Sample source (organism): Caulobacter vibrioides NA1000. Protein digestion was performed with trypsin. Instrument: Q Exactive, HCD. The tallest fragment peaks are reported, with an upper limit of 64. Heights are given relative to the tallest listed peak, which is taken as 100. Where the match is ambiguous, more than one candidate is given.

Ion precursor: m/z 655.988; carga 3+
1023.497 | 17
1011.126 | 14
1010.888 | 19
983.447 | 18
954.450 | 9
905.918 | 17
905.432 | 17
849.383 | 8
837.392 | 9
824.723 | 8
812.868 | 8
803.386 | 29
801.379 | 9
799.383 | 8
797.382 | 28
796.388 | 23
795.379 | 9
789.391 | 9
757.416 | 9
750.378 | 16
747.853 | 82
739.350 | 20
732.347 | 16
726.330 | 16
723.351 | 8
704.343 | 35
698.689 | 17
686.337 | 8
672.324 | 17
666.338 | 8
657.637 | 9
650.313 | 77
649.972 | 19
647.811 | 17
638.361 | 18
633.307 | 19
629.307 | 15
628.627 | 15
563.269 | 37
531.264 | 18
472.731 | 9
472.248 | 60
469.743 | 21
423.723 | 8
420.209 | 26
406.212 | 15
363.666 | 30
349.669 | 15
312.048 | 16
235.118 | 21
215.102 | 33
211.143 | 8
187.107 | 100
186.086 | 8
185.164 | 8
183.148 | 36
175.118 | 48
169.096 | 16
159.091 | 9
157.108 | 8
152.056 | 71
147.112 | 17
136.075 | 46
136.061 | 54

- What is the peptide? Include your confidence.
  {"RLSDAERDGYVASGQWR": "high, 99%"}

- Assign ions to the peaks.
  136.075 -> imm. Y, 157.108 -> y1-18, 159.091 -> imm. W, 175.118 -> y1, 472.248 -> b4, 633.307 -> y5, 647.811 -> y11^2+, 649.972 -> precursor-18^3+, 650.313 -> precursor-17^3+, 672.324 -> b6, 686.337 -> y6-18, 704.343 -> y6, 739.350 -> b14^2+, 747.853 -> y13^2+, 803.386 -> b15^2+, 905.432 -> y16^2+, 983.447 -> b9-17, 1023.497 -> y9

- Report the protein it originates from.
  dTTP/UTP pyrophosphatase (CC_2342, Q9A5V5), residues 132 to 148.

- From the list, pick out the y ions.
  y1, y5, y6, y9, y11, y13 and y16.